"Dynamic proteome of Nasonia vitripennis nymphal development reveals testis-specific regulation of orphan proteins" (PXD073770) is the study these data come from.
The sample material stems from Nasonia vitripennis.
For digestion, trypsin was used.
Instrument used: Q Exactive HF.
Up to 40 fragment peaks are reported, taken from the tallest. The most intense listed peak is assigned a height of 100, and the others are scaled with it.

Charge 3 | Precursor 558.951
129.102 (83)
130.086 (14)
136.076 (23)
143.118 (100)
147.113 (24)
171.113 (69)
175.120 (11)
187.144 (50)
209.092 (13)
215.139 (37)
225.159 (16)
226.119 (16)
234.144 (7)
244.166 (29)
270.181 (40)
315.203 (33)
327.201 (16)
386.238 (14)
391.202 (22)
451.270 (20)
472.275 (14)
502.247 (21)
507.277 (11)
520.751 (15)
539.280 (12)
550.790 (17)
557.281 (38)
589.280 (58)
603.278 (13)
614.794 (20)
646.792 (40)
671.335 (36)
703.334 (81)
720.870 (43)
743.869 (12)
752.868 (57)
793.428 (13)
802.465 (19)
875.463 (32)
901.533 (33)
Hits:
* GLVLDHGSRHPDM(+15.99)PK	high, 99%
Mods: oxidation on M13
Elemental formula: C71H115N23O22S
Intensity explained: 69%
Bonds covered: 9 of 14
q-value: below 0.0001
From protein: T-complex protein 1 subunit zeta (100116924, A0A7M7G7V0)
Position in protein: 209-223
Species: Nasonia vitripennis
Observed mass: 1673.831 Da
Ion assignments: 147.113 y1; 244.166 y2; 391.202 y3; 603.278 y5; 520.751 y9^2; 589.280 y10^2; 646.792 y11^2; 703.334 y12^2; 752.868 y13^2; 502.247 y13^3; 171.113 b2; 270.181 b3; 129.102 y1-H2O; 130.086 y1-NH3; 327.201 y3-CH4SO; 539.280 y5-CH4SO; 557.281 y10-CH4SO^2; 614.794 y11-CH4SO^2; 671.335 y12-CH4SO^2; 720.870 y13-CH4SO^2; 743.869 y13-H2O^2; 143.118 a2